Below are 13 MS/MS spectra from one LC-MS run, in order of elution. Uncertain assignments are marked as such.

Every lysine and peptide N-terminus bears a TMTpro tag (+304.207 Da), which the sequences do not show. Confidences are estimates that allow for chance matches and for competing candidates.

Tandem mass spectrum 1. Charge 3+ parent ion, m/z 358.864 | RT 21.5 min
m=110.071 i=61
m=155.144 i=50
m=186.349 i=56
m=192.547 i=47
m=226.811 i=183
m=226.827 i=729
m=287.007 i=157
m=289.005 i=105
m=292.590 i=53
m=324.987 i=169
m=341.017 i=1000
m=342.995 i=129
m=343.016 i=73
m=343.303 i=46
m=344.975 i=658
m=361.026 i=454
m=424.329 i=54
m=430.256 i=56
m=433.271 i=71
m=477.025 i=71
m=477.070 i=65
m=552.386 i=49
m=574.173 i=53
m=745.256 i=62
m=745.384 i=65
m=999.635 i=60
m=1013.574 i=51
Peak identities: nothing assigned
Candidate: unassigned

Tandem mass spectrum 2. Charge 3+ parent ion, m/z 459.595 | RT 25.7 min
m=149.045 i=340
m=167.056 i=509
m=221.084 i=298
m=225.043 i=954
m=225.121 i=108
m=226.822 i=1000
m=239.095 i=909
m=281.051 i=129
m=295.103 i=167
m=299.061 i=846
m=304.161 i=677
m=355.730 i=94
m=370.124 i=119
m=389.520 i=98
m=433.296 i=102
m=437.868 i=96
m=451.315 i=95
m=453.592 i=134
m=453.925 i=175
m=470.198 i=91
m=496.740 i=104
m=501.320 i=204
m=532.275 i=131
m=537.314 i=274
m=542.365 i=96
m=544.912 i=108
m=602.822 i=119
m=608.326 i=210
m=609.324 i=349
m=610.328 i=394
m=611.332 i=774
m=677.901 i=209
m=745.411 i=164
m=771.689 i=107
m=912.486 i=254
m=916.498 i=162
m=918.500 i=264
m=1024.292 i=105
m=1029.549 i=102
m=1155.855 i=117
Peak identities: nothing assigned
Candidate: none found

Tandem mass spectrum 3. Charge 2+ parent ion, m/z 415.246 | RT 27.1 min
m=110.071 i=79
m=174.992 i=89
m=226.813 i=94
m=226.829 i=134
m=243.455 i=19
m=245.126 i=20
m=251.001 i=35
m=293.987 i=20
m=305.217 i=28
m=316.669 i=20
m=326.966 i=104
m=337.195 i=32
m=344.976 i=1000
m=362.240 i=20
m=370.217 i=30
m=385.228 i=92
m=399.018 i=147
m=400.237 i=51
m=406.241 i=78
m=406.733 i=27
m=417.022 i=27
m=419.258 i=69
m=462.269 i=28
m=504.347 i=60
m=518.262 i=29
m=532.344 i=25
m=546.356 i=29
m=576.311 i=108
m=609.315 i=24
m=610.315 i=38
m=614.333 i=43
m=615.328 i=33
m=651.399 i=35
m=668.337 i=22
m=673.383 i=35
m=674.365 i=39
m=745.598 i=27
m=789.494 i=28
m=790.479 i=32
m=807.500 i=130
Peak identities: nothing assigned
Candidate: no peptide assigned

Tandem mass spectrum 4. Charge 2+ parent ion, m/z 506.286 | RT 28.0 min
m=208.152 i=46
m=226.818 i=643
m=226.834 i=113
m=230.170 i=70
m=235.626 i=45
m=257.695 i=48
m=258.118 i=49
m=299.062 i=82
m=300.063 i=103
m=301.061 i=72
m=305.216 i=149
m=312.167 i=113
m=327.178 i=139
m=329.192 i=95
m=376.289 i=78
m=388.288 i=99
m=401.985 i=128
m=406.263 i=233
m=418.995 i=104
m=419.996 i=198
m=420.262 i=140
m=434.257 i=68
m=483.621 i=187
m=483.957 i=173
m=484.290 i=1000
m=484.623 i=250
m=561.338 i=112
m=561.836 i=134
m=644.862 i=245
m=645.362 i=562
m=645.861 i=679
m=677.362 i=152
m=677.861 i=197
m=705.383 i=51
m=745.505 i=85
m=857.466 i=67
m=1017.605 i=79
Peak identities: nothing assigned
Candidate: no confident match

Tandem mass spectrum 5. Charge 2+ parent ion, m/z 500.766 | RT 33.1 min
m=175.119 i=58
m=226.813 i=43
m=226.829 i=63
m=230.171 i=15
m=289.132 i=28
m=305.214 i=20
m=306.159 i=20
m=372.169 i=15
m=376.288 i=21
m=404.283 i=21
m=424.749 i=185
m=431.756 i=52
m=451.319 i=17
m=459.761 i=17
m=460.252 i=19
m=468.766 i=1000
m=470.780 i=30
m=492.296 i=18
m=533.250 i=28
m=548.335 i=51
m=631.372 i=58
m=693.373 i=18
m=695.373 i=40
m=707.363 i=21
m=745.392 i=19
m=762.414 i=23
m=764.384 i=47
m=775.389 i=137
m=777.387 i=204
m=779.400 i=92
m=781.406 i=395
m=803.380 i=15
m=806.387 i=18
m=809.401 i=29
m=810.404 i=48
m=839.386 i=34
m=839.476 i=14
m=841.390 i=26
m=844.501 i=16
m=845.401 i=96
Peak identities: nothing assigned
Candidate: no peptide assigned

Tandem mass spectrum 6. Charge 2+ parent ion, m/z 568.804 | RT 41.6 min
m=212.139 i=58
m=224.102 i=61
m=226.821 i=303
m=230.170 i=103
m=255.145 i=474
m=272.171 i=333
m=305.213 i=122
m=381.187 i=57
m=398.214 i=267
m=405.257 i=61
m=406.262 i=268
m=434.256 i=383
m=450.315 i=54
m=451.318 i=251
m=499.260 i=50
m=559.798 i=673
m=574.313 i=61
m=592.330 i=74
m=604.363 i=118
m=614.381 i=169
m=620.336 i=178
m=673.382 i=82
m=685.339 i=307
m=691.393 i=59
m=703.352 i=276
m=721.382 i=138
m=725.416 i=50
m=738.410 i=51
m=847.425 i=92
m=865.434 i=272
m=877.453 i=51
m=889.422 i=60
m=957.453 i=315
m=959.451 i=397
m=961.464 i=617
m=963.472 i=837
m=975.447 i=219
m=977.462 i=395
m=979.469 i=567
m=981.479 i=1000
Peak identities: nothing assigned
Candidate: unassigned

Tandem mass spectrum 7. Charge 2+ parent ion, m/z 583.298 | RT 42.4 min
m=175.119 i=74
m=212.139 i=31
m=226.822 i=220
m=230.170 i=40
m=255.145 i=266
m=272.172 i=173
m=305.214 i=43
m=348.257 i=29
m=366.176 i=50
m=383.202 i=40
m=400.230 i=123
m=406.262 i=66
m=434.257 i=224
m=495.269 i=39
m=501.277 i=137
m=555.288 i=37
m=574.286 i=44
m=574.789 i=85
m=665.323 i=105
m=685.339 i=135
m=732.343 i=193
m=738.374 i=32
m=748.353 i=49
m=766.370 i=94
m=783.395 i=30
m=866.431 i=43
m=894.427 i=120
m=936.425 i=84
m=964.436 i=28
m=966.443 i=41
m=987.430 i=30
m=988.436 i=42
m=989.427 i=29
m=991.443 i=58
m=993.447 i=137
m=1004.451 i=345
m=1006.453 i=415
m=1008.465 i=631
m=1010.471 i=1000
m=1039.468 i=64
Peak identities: nothing assigned
Candidate: unidentified

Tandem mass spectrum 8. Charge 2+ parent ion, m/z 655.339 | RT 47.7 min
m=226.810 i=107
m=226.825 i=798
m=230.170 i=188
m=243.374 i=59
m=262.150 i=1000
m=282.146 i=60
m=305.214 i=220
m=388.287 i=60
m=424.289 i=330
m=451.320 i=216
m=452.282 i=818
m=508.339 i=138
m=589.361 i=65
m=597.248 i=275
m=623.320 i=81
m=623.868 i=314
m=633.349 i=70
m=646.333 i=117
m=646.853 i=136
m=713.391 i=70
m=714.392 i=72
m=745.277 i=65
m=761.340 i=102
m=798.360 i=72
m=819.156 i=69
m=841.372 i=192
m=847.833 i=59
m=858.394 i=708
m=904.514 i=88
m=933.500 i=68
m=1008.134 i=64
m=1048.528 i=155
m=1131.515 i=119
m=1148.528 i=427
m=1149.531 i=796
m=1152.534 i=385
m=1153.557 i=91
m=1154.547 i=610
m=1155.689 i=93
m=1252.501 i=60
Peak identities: 262.150 -> y2; 761.340 -> y7; 858.394 -> y8; 452.282 -> b1; 933.500 -> b6; 1048.528 -> b7; 841.372 -> y8-NH3; 424.289 -> a1; 646.333 -> prec-H2O++; 282.146 -> int PPS; 597.248 -> int PPSAED; 305.214 -> intact tag
Candidate: FPPSAEDSR - 0.70

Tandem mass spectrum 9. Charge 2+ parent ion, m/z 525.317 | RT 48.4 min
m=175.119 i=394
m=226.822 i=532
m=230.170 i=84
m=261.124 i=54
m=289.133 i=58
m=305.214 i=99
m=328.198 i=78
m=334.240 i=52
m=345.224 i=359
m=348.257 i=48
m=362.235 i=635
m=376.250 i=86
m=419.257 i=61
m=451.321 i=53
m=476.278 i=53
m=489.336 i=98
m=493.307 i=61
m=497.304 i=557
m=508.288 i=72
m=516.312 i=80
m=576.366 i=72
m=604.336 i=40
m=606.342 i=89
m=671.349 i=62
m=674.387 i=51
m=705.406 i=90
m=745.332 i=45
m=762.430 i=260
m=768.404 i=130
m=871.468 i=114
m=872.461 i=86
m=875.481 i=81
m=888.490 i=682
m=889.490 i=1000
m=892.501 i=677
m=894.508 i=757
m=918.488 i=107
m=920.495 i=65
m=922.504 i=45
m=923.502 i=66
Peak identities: 175.119 -> y1; 345.224 -> y3; 674.387 -> y6; 376.250 -> b1; 489.336 -> b2; 576.366 -> b3; 705.406 -> b4; 762.430 -> b5; 328.198 -> y3-NH3; 348.257 -> a1; 516.312 -> prec-H2O++; 305.214 -> intact tag
Candidate: ALSEGLR - 0.70

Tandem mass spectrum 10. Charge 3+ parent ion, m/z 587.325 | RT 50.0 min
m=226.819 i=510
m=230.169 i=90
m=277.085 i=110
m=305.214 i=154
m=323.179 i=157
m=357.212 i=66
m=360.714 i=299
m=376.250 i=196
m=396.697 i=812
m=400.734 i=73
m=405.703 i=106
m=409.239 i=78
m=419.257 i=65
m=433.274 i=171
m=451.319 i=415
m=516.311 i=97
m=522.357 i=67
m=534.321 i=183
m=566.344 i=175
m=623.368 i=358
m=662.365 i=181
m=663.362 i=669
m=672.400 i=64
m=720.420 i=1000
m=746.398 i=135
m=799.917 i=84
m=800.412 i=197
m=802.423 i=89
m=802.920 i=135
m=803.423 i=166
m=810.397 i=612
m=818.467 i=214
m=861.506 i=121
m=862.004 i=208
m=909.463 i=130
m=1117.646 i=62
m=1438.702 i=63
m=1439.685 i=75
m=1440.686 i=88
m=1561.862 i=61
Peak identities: nothing assigned
Candidate: unidentified
Part of the spectrum fits: AGTEM(+15.99)VMPGDK (3+), giving 433.274 -> b2; 451.319 -> y1; 534.321 -> b3; 566.344 -> y2; 623.368 -> y3; 663.362 -> b4; 720.420 -> y4; 810.397 -> b5; 909.463 -> b6

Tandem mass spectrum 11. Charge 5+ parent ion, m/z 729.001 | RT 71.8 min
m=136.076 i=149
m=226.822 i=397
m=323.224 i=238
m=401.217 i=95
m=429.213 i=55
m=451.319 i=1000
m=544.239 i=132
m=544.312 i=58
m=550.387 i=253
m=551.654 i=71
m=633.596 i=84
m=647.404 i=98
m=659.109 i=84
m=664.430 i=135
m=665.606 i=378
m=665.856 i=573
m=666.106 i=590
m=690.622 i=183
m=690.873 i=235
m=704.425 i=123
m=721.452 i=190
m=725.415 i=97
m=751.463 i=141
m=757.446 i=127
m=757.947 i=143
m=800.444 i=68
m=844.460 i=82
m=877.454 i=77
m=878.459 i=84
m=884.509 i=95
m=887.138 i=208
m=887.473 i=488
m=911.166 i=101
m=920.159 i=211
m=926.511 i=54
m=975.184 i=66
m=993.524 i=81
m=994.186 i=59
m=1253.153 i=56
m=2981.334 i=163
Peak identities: nothing assigned
Candidate: no reliable match

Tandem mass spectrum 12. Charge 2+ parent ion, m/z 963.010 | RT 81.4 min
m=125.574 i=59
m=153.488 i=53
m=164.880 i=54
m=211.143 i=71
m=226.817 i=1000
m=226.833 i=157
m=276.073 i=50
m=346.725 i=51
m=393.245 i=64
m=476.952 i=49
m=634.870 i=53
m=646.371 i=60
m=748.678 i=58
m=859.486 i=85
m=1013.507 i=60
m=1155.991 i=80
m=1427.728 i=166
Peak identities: nothing assigned
Candidate: unidentified

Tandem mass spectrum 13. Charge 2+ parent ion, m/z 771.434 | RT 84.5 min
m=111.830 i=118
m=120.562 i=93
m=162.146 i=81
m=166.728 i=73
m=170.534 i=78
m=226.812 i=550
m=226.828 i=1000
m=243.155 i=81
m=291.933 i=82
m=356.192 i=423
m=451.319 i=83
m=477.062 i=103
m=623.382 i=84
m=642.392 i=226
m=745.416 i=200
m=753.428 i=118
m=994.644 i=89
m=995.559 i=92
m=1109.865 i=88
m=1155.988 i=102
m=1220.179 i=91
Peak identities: nothing assigned
Candidate: none found

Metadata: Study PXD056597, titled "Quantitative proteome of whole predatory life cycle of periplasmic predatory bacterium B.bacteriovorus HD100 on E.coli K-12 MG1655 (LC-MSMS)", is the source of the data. Sample from Bdellovibrio bacteriovorus HD100. The sample: strain: HD100 and K-12 MG1655; material: cell pellet; genotype: wild type; medium: Ca/HEPES buffer. Proteins were digested with trypsin. Instrument used: Orbitrap Fusion Lumos.